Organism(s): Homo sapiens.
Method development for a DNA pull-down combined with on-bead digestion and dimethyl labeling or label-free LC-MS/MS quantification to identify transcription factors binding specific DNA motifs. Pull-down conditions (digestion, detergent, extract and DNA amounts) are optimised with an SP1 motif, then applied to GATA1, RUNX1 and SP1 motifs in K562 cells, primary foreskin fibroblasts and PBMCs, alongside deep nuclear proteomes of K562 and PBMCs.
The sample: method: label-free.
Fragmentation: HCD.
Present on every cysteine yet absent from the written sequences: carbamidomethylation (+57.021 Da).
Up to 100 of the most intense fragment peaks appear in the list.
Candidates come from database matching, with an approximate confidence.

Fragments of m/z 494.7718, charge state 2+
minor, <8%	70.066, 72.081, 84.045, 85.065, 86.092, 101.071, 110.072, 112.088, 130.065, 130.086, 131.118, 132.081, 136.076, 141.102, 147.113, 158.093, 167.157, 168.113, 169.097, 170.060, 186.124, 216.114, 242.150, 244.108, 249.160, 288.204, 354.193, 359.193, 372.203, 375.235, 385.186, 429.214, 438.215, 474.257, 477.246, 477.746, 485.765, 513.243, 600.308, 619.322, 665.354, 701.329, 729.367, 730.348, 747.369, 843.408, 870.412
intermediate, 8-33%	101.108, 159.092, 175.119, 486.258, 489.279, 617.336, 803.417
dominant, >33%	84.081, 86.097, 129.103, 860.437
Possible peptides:
* KGWQNSIR: almost certain
Precursor mass error: +4.1 ppm
Intensity explained: 70%
Neutral mass: 987.529 Da
Stretches of unproven order: none
Peak annotations:
mz,ion
84.081,Imm-K-NH3
860.437,y(7)+
86.097,Imm-L/I
175.119,y(1)+
486.258,precursor-NH3++
617.336,y(5)+
489.279,y(4)+
159.092,Imm-W
803.417,y(6)+
101.108,a(1)+
186.124,b(2)+
158.093,y(1)-NH3+
600.308,y(5)-NH3+
101.071,Imm-Q
169.097,b(2)-NH3+
485.765,precursor-H2O++
372.203,b(3)+
288.204,y(2)+
168.113,b(2)-H2O+
244.108,int(GW)
84.045,Imm-Q-NH3
375.235,y(3)+
843.408,y(7)-NH3+
112.088,Imm-R-NH3
354.193,b(3)-H2O+
216.114,int(GW-CO)